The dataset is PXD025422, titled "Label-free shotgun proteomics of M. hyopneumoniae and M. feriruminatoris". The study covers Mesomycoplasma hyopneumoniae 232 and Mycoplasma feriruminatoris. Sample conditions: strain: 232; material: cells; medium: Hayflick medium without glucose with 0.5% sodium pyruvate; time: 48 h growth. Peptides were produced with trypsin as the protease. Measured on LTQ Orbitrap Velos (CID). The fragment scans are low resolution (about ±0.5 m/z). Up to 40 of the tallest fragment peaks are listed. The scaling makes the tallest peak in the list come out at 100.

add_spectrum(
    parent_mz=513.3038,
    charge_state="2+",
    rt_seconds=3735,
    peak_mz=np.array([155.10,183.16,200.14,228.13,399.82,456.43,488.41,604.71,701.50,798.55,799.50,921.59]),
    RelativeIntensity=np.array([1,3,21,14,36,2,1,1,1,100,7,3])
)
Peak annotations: 200.14: a2 | 228.13: b2 | 399.82: y7(2+) | 456.43: y8(2+) | 488.41: y4 | 701.50: y6 | 798.55: y7 | 799.50: y7 iso1
Best candidate: NLPNVELVK (0.99)
PTMs: none
Elemental formula: C46H80N12O14
Calculated mass: 1024.5917 Da
Mass error: +1.3 ppm
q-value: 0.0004
Taxon: Mesomycoplasma hyopneumoniae